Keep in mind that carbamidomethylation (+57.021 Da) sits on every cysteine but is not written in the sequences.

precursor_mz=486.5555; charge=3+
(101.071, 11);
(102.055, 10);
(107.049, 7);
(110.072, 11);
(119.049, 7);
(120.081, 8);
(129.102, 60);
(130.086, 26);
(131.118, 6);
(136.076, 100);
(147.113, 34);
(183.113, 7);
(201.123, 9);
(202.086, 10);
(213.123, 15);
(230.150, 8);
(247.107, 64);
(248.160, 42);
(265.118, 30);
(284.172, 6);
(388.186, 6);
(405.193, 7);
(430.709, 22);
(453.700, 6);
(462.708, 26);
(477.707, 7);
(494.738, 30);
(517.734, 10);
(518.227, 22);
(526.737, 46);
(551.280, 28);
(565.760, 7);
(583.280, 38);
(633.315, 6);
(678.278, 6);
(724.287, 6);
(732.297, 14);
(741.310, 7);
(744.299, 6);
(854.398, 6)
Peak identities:
101.071: Q immonium
102.055: a1
129.102: y1-H2O
130.086: y1-NH3
136.076: Y immonium
147.113: y1
230.150: y2-H2O
248.160: y2
265.118: a2
388.186: b3-H2O
405.193: y6^2
430.709: y7-CH4SO^2
453.700: y7-H2O^2
462.708: y7^2
494.738: y8-CH4SO^2
517.734: y8-H2O^2
518.227: y8-NH3^2
526.737: y8^2
551.280: y9-CH4SO^2
583.280: y9^2
First choice: EYLQDRM(+15.99)EETK
Confidence in the match: 99%
Modified residues: oxidation on M7; Calculated mass: 1456.6504 Da; Bonds covered: 6 of 10; From protein: Protein FAM210A (FAM210A, Q96ND0); Position in protein: 230-240; Species: Homo sapiens; Measured neutral mass: 1456.645 Da

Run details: Sample organism: Homo sapiens. Conditions of this sample: method: Q Exactive, LC-MS/MS. Protease used: trypsin. Dissociation method: HCD.